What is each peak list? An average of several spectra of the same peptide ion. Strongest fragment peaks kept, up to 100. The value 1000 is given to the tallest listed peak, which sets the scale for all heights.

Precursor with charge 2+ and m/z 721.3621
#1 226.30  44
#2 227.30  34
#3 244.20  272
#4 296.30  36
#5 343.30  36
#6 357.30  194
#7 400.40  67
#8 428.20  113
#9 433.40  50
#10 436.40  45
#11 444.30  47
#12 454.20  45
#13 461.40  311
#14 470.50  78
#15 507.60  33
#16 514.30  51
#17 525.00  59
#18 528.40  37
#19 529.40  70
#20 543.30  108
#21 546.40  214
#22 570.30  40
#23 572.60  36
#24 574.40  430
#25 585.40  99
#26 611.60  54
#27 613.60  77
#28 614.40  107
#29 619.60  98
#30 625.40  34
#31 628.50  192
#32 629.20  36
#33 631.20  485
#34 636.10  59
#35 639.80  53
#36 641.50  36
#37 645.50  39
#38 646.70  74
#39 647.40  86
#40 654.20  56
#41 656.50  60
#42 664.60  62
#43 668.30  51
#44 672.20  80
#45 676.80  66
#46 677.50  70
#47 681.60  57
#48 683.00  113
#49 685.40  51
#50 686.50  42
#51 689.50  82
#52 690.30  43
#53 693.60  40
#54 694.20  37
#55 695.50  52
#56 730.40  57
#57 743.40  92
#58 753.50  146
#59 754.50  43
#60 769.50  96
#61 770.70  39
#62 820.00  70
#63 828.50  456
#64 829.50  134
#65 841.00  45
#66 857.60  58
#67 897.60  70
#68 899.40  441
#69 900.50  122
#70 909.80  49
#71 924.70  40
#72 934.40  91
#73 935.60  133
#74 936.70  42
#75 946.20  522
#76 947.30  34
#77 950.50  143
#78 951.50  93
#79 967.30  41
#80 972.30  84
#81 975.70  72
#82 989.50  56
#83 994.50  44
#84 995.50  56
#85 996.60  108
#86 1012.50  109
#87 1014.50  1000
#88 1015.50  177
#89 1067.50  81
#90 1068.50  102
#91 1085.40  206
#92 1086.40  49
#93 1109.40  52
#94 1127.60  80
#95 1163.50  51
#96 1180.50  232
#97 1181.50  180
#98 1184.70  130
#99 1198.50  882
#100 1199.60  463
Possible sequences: {"ADAGLDAENDLLPK": "99%"}
Modifications: none | Calculated mass: 1440.7096 Da | Bonds covered: 11 of 13 | Residues whose order the peaks leave open: A1-D2, P13-K14
Annotation: y2 = 244.20, y3 = 357.30, b5 = 428.20, y4 = 470.50, b6 = 543.30, y5 = 585.40, b7 = 614.40, y12(2+) = 628.50, b8 = 743.40, y7 = 828.50, y7 13C = 829.50, y8 = 899.40, y8 13C = 900.50, b10 = 972.30, y9 = 1014.50, y9 13C = 1015.50, b11-18 = 1067.50, b11-17 = 1068.50, b11 = 1085.40, b11 13C = 1086.40, y10 = 1127.60, b12-18 = 1180.50, y11 = 1184.70, b12 = 1198.50, b12 13C = 1199.60

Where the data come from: The biological source of the sample is Schizosaccharomyces pombe. The technique used to fragment the peptides was CID. Fragment masses are of low resolution, good to about 0.5 m/z.